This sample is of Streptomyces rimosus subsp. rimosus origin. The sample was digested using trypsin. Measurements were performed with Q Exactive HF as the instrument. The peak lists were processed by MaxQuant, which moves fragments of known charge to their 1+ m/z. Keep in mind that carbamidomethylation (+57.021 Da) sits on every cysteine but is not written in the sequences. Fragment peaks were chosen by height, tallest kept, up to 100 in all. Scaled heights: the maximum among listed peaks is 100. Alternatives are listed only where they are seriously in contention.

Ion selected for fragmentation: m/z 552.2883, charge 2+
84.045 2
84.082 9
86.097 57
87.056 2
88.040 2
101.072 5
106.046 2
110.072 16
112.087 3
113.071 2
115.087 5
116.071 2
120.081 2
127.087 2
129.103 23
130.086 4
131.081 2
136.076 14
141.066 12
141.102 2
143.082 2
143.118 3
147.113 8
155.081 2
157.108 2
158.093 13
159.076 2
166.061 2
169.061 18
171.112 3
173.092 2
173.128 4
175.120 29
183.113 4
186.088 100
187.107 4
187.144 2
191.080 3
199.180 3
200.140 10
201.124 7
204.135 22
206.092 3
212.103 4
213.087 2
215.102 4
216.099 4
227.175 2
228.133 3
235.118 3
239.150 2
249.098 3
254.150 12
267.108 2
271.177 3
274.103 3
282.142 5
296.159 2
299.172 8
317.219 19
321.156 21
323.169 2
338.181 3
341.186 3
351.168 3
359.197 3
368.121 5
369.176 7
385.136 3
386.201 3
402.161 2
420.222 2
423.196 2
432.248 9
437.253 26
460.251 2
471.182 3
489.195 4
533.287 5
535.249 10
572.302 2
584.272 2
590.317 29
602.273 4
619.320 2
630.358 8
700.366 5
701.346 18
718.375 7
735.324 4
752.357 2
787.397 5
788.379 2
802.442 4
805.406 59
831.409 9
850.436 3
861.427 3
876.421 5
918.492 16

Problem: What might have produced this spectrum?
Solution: ANISQGTDLGK
Certainty: 99%
Not ruled out: none in contention

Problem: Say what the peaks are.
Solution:
84.045 imm. Q-NH3
84.082 imm. K-NH3
86.097 imm. L/I
87.056 imm. N
88.040 imm. D
101.072 imm. Q
129.103 y1-H2O
130.086 y1-NH3
131.081 internal GT-CO
141.066 internal GT-H2O
143.118 internal LG-CO
147.113 y1
158.093 a2
159.076 internal GT
169.061 b2-NH3
171.112 internal LG
173.128 internal IS-CO
183.113 internal IS-H2O
186.088 b2
187.107 y2-NH3
200.140 internal NI-CO
201.124 internal IS
204.135 y2
216.099 internal SQ
228.133 internal NI
271.177 a3
274.103 internal GTD
282.142 b3-NH3
299.172 b3
317.219 y3
369.176 b4-NH3
386.201 b4
402.161 internal QGTD
432.248 y4
572.302 y6-H2O
590.317 y6
700.366 y7-H2O
701.346 y7-NH3
718.375 y7
787.397 y8-H2O
788.379 y8-NH3
805.406 y8
918.492 y9

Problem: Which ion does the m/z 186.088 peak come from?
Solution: The signal at m/z 186.088 is annotated b2: the first 2 residues (AN), charge 1+.

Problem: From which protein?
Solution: Adenylate kinase (adk, A0ABY3Z3L6), residues 37 to 47.